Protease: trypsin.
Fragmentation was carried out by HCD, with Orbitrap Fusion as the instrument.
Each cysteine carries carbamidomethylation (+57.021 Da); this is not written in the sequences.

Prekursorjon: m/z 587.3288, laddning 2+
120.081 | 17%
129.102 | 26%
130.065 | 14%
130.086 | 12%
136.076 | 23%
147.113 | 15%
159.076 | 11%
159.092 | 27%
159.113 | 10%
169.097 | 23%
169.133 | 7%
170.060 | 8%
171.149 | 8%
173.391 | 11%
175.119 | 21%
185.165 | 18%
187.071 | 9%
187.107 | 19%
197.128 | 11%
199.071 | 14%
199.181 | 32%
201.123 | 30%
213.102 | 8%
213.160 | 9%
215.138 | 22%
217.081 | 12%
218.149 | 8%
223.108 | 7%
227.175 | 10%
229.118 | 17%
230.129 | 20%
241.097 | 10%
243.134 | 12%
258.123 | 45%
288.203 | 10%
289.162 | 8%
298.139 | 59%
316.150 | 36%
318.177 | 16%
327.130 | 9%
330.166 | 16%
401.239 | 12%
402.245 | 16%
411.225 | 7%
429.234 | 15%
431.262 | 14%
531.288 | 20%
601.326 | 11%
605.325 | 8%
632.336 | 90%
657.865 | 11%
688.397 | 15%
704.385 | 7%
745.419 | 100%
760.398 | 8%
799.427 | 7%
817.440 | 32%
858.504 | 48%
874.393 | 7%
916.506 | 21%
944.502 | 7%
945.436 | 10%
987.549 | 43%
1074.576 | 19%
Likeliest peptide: VSEIITELNR (very strong)
Mods: none | Calculated monoisotopic mass: 1172.6401 Da | Precursor mass error: +2.5 ppm | Share of listed intensity explained: 55%
Peak identities:
120.081 | 17% <?>
129.102 | 26% <?>
130.065 | 14% <?>
130.086 | 12% <?>
136.076 | 23% <?>
147.113 | 15% <?>
159.076 | 11% <?>
159.092 | 27% <?>
159.113 | 10% <a2>
169.097 | 23% <b2-H2O>
169.133 | 7% <?>
170.060 | 8% <?>
171.149 | 8% <?>
173.391 | 11% <?>
175.119 | 21% <y1>
185.165 | 18% <?>
187.071 | 9% <?>
187.107 | 19% <b2>
197.128 | 11% <int(IT-H2O)>
199.071 | 14% <int(SE-H2O)>
199.181 | 32% <int(II-CO)>
201.123 | 30% <?>
213.102 | 8% <?>
213.160 | 9% <?>
215.138 | 22% <int(IT)>
217.081 | 12% <int(SE)>
218.149 | 8% <?>
223.108 | 7% <?>
227.175 | 10% <int(II)>
229.118 | 17% <?>
230.129 | 20% <?>
241.097 | 10% <?>
243.134 | 12% <int(EI)>
258.123 | 45% <?>
288.203 | 10% <?>
289.162 | 8% <y2>
298.139 | 59% <b3-H2O>
316.150 | 36% <b3>
318.177 | 16% <?>
327.130 | 9% <?>
330.166 | 16% <int(SEI)>
401.239 | 12% <a4>
402.245 | 16% <y3>
411.225 | 7% <b4-H2O>
429.234 | 15% <b4>
431.262 | 14% <?>
531.288 | 20% <y4>
601.326 | 11% <?>
605.325 | 8% <?>
632.336 | 90% <y5>
657.865 | 11% <?>
688.397 | 15% <?>
704.385 | 7% <?>
745.419 | 100% <y6>
760.398 | 8% <?>
799.427 | 7% <?>
817.440 | 32% <?>
858.504 | 48% <y7>
874.393 | 7% <?>
916.506 | 21% <?>
944.502 | 7% <?>
945.436 | 10% <?>
987.549 | 43% <y8>
1074.576 | 19% <y9>